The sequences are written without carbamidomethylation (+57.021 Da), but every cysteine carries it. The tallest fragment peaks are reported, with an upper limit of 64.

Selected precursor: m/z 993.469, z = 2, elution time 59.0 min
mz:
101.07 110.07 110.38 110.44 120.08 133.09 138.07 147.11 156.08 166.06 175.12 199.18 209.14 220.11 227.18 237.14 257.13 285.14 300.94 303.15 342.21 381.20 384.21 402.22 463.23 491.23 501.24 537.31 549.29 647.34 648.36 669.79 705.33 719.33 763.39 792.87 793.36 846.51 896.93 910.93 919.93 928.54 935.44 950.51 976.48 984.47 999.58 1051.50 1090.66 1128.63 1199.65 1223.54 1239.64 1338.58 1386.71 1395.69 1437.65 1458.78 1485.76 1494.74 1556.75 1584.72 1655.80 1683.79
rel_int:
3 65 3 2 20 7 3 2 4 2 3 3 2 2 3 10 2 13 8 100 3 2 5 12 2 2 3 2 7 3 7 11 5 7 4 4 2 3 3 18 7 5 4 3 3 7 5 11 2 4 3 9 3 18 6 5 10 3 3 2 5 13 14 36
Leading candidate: GFGFIEREDGDDVFVHF
Conf.: 0.90
Mods: none | Calculated mass: 1984.8955 Da | Matched intensity: 75% | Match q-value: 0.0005 | Source protein: Cold-shock protein (cspC, A0A1D2KNC0) | Position in protein: 14-30 | Taxon: Brochothrix thermosphacta | Precursor neutral mass: 1984.923 Da | Termini: one end was not made by the enzyme | Order not shown by the fragments: G1-D9, G10-D11
Matched peaks:
110.07: Imm-H
120.08: Imm-F
209.14: int VH-CO
237.14: int VH
285.14: y2-H2O
303.15: y2
384.21: y3-H2O
402.22: y3
549.29: y4
648.36: y5
669.79: b12^2
719.33: b13^2
763.39: y6
792.87: b14^2
910.93: b16^2
935.44: y8
984.47: precursor-H2O^2
1051.50: b9
1223.54: b11
1338.58: b12
1437.65: b13
1584.72: b14
1655.80: a15
1683.79: b15

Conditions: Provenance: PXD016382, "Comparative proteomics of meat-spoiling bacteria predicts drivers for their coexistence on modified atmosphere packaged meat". Experimental condition: material: bacterial cells; medium: meat simulation medium; time: exponential growth phase. The protein sample was treated with trypsin for digestion. MS/MS on Q Exactive HF-X, fragmentation by HCD.